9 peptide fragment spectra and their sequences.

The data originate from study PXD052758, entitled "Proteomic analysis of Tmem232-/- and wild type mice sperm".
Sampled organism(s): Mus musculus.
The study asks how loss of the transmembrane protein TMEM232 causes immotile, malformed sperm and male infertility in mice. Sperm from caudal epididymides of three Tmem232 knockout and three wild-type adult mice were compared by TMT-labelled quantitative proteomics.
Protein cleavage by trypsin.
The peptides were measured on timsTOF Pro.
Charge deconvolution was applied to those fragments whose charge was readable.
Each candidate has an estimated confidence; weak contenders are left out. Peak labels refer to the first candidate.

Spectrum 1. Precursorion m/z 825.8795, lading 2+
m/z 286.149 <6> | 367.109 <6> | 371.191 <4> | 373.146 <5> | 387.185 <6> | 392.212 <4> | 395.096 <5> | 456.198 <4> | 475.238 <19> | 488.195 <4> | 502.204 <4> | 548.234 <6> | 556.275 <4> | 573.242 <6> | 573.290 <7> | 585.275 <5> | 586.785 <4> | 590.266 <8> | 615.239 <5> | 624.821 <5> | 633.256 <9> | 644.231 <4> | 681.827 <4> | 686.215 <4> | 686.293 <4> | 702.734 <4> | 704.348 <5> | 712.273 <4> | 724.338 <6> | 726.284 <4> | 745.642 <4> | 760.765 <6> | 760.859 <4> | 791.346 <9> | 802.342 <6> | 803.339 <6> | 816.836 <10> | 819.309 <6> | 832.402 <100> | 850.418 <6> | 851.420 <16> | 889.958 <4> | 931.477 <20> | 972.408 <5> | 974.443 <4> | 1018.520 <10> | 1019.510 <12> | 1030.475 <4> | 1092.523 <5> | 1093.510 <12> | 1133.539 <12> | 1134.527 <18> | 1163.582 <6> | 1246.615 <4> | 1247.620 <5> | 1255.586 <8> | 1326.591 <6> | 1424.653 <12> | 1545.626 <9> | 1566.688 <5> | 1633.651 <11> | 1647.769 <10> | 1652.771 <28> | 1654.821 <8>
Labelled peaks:
832.40 → y(8)
931.48 → y(9)
1133.54 → y(11)
1018.52 → y(10)
633.26 → b(6)
387.19 → SEGI internal
1247.62 → y(12) 13C
615.24 → b(6)-H2O
1246.62 → y(12)
392.21 → y(4)
ID: MSEGIDSVPEDVSGTK (prob. 90%)
Modifications: none
Monoisotopic mass: 1649.7454 Da
Precursor mass error: -0.6 ppm
Matched intensity: 32%
Backbone bonds with an ion: 6 of 15
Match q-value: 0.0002
Protein: Fibrous sheath CABYR-binding protein (Fscb, A1EGX6)
Organism: Mus musculus

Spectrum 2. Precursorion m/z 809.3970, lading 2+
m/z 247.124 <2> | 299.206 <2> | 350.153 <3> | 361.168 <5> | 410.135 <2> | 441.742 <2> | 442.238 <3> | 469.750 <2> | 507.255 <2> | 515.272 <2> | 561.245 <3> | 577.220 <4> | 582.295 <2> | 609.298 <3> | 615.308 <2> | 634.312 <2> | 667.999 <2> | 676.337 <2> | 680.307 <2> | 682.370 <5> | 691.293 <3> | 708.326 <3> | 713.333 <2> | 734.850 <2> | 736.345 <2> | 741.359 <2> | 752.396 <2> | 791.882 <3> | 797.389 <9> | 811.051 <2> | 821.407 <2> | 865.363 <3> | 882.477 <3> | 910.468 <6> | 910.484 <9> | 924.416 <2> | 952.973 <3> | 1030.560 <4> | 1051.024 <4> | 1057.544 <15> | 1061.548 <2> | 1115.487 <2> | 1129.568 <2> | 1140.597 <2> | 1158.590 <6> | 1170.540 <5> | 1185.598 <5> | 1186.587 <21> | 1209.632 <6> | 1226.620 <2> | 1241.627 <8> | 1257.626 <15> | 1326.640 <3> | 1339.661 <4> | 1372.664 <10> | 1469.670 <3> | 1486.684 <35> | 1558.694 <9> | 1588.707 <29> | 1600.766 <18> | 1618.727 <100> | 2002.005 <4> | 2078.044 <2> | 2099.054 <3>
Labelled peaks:
1186.59 → b(10)
1057.54 → y(8)
797.39 → y(6)
1158.59 → a(10)
910.47 → y(7)
691.29 → b(6)-NH3
708.33 → b(6)
821.41 → b(7)
713.33 → b(12)-H2O++
ID: STSERFLHDLEQR (prob. 90%)
Modifications: none
Monoisotopic mass: 1616.7907 Da
Precursor mass error: -6.9 ppm
Matched intensity: 15%
Backbone bonds with an ion: 4 of 12
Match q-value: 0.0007
Protein: Rho guanine nucleotide exchange factor 19 (Arhgef19, Q8BWA8)
Organism: Mus musculus

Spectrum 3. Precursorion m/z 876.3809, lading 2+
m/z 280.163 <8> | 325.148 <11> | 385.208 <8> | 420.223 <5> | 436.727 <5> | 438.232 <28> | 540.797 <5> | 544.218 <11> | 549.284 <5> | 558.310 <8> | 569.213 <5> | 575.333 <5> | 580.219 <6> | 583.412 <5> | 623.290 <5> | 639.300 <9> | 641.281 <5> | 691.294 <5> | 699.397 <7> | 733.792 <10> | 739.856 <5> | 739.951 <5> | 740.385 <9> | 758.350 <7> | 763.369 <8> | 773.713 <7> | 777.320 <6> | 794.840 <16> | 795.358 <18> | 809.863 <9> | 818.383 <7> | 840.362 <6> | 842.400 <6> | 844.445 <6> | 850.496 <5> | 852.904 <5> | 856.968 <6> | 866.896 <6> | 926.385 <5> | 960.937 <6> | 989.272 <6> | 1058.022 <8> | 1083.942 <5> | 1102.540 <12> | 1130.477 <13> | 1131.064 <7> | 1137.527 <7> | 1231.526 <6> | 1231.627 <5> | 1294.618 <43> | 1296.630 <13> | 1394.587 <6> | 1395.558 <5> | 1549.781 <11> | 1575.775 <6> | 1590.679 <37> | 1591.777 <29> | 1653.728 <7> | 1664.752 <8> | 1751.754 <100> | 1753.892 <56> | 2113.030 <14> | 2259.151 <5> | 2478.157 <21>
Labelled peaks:
1751.75 → precursor
1130.48 → y(10)
1231.53 → y(11)
1394.59 → y(12)
926.39 → y(8)
ID: YPPYTGFGSEEDSFR (prob. 90%)
Modifications: none
Monoisotopic mass: 1750.7475 Da
Precursor mass error: -0.1 ppm
Matched intensity: 18%
Backbone bonds with an ion: 4 of 14
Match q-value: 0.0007
Protein: EF-hand domain-containing family member C2 (Efhc2, Q9D485)
Organism: Mus musculus

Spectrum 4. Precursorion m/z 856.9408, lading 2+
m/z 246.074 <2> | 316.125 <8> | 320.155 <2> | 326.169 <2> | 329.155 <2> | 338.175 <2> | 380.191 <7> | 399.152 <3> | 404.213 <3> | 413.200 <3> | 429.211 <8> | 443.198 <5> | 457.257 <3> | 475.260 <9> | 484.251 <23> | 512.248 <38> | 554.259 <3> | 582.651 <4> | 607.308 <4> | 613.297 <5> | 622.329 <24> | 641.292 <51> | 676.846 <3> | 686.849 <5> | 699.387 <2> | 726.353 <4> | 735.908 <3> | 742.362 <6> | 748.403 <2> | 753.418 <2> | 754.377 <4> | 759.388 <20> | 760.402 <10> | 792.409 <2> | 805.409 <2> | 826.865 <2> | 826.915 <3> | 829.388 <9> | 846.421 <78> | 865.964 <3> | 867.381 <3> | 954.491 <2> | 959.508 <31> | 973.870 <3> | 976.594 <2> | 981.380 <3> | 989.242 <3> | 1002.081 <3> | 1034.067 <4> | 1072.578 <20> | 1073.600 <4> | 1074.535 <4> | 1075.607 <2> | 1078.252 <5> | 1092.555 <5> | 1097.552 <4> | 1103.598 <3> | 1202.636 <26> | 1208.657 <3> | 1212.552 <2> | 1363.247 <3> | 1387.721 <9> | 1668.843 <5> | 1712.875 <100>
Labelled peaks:
1712.88 → precursor
846.42 → y(7)
641.29 → b(5)
512.25 → b(4)
959.51 → y(8)
622.33 → y(5)
484.25 → a(4)
1072.58 → y(9)
759.39 → y(6)
829.39 → y(7)-NH3
1387.72 → y(11)
475.26 → y(4)
429.21 → LWE internal
742.36 → y(6)-NH3
613.30 → a(5)
754.38 → b(6)
1074.54 → b(9)-NH3
457.26 → y(4)-H2O
792.41 → y(13)-H2O++
954.49 → b(8)
326.17 → b(3)
ID: [Gln->pyro-Glu]-QTLWELLSHFAQTR (prob. 99%)
Modifications: cyclisation to pyroglutamate on the N-terminus
Monoisotopic mass: 1711.8682 Da
Precursor mass error: -0.7 ppm
Matched intensity: 72%
Backbone bonds with an ion: 8 of 13
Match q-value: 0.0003
Protein: Tether containing UBX domain for GLUT4 (Aspscr1, Q8VBT9)
Organism: Mus musculus

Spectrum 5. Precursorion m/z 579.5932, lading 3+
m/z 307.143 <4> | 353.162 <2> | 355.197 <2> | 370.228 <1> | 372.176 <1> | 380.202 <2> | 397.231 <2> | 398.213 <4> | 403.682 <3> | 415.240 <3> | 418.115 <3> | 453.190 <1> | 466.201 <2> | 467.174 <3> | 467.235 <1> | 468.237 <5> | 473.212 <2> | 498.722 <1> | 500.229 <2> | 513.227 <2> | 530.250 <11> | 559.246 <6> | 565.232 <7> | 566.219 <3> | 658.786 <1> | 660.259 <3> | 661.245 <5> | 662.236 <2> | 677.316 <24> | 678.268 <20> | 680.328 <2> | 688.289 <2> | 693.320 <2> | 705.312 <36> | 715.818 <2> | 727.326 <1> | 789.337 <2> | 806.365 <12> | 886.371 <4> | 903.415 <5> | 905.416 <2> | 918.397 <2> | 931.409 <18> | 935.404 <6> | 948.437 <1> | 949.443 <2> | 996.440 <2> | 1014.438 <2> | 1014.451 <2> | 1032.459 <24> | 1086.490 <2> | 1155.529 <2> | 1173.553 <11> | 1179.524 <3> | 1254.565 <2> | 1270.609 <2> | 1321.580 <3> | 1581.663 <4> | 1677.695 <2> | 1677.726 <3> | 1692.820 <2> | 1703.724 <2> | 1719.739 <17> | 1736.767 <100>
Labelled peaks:
1736.77 → precursor
705.31 → b(6)
677.32 → a(6)
1032.46 → y(8)
678.27 → y(5)
931.41 → b(8)
806.37 → y(6)
1173.55 → b(10)
530.25 → b(9)++
935.40 → y(7)
661.25 → y(5)-NH3
903.42 → a(8)
398.21 → b(4)
307.14 → y(2)
1179.52 → y(9)
467.17 → y(3)
403.68 → y(6)++
688.29 → b(6)-NH3
715.82 → b(12)++
1014.45 → y(8)-H2O
355.20 → PEK internal
789.34 → y(6)-NH3
1270.61 → b(11)
466.20 → b(8)++
1155.53 → b(10)-H2O
500.23 → KNPC[Carbamidomethyl] internal
380.20 → b(4)-H2O
353.16 → b(6)++
ID: RPGSC[Carbamidomethyl]FPEKNPC[Carbamidomethyl]C[Carbamidomethyl]K (prob. 99%)
Modifications: carbamidomethylation on C5, carbamidomethylation on C12 and carbamidomethylation on C13
Monoisotopic mass: 1735.7593 Da
Precursor mass error: -0.9 ppm
Matched intensity: 75%
Backbone bonds with an ion: 9 of 13
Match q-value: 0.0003
Protein: Beta-defensin 2 (Defb2, P82020)
Organism: Mus musculus

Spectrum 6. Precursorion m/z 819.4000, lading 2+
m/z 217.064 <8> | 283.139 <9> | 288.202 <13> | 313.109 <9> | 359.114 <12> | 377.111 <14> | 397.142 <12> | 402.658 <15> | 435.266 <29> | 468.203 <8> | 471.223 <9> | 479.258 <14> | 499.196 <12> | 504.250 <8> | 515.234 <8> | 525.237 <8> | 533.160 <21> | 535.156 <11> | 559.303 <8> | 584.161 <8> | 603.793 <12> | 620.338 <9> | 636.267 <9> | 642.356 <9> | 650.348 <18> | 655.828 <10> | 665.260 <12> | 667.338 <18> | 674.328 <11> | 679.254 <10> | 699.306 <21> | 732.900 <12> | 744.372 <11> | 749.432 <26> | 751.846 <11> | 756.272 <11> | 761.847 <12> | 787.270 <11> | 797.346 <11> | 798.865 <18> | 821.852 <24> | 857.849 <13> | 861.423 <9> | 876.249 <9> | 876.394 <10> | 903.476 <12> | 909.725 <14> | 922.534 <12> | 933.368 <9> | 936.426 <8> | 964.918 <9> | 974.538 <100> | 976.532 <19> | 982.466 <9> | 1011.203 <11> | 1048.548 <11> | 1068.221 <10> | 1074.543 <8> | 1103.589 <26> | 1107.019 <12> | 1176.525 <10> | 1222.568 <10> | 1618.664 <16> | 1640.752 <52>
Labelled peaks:
974.54 → y(8)
435.27 → y(3)
749.43 → y(6)
1103.59 → y(9)
479.26 → y(8)-NH3++
377.11 → C[Carbamidomethyl]SE internal
288.20 → y(2)
ID: LSSC[Carbamidomethyl]SEPQVSQFIR (prob. 90%)
Modifications: carbamidomethylation on C4
Monoisotopic mass: 1636.7879 Da
Precursor mass error: -1.5 ppm
Matched intensity: 24%
Backbone bonds with an ion: 5 of 13
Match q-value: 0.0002
Protein: ATP-binding cassette sub-family A member 2 (Abca2, P41234)
Organism: Mus musculus

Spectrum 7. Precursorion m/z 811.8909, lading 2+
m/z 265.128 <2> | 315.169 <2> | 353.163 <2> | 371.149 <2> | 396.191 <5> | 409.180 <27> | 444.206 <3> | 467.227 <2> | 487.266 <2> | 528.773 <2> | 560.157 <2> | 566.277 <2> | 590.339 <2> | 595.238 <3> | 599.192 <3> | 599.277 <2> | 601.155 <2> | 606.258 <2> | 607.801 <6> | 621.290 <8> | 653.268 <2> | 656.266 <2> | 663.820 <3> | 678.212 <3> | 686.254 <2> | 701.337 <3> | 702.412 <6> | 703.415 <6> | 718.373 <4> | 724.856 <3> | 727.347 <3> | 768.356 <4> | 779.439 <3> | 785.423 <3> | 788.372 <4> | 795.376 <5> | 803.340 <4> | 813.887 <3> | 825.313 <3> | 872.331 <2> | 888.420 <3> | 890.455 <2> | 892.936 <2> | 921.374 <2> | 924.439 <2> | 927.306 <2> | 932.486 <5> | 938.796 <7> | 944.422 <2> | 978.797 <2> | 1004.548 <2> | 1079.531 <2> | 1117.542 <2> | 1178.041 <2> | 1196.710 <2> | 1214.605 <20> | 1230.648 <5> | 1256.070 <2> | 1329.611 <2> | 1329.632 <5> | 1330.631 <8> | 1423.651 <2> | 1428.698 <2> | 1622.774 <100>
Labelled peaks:
1622.77 → precursor
409.18 → b(4)
1214.61 → y(11)
607.80 → y(11)++
702.41 → y(6)
1329.63 → y(12)
1428.70 → y(13)
921.37 → b(9)
1117.54 → y(10)
ID: GHVDPGENDLETALR (prob. 90%)
Modifications: none
Monoisotopic mass: 1621.7696 Da
Precursor mass error: -1.5 ppm
Matched intensity: 51%
Backbone bonds with an ion: 5 of 14
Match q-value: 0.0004
Protein: Bis(5'-nucleosyl)-tetraphosphatase [asymmetrical] (Nudt2, P56380)
Organism: Mus musculus

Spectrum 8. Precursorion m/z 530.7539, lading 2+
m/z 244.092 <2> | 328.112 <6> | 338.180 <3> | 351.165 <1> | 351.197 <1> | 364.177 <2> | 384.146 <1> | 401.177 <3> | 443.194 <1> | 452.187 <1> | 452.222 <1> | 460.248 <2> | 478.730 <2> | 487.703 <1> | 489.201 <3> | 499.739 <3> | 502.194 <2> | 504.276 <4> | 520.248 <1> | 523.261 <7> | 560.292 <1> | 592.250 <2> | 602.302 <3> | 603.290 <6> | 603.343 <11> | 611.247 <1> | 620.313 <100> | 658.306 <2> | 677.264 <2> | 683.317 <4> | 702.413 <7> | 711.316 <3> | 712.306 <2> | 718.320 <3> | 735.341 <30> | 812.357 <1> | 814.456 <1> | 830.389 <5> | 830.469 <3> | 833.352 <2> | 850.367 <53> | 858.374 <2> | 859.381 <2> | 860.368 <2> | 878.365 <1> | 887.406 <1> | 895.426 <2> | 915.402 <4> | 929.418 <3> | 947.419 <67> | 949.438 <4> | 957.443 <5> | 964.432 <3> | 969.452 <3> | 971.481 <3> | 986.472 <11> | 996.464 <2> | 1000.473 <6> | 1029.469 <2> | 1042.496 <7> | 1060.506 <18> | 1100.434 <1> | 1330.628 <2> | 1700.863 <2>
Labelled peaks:
620.31 → y(5)
947.42 → y(8)
850.37 → y(7)
735.34 → y(6)
1060.51 → precursor
523.26 → y(4)
328.11 → PDD internal
603.29 → y(5)-NH3
718.32 → y(6)-NH3
338.18 → y(2)
452.22 → y(3)
ID: IPDDPANYR (prob. 99%)
Modifications: none
Monoisotopic mass: 1059.4985 Da
Precursor mass error: -5.0 ppm
Matched intensity: 67%
Backbone bonds with an ion: 7 of 8
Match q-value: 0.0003
Protein: PGAP2-interacting protein (Cwh43, Q91YL7)
Organism: Mus musculus

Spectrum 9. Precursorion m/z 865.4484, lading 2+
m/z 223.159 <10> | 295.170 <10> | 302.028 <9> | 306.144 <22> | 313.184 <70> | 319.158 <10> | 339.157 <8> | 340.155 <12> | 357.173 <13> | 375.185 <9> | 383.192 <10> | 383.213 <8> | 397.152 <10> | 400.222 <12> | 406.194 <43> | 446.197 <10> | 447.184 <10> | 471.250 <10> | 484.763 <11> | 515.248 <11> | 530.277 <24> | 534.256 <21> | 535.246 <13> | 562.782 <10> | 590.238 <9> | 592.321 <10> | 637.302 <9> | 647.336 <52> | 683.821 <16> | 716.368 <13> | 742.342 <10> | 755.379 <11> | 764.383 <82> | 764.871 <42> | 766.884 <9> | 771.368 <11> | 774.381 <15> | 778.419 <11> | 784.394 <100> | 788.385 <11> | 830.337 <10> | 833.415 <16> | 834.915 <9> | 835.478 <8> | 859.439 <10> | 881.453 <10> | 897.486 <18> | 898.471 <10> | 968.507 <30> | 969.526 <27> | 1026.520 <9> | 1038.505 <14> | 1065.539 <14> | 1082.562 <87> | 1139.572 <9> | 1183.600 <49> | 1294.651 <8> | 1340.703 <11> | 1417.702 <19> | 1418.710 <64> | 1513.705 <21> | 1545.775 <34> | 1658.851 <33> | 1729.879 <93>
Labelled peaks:
784.39 → y(7)
1729.88 → precursor
1082.56 → y(10)
764.38 → y(14)-H2O++
313.18 → b(3)
647.34 → y(6)
1183.60 → y(11)
406.19 → y(4)
764.87 → y(14)-NH3++
1545.78 → y(14)
1658.85 → y(15)
968.51 → y(9)
534.26 → y(5)
1417.70 → y(13)
897.49 → y(8)
833.42 → b(8)
1065.54 → b(10)-H2O
400.22 → b(4)
484.76 → y(9)++
383.19 → b(4)-NH3
319.16 → y(3)
ID: AIQSFTNALHLQSGDK (prob. 99%)
Modifications: none
Monoisotopic mass: 1728.8795 Da
Precursor mass error: +1.6 ppm
Matched intensity: 60%
Backbone bonds with an ion: 13 of 15
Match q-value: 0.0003
Protein: Outer dynein arm-docking complex subunit 4 (Odad4, Q9D4B2)
Organism: Mus musculus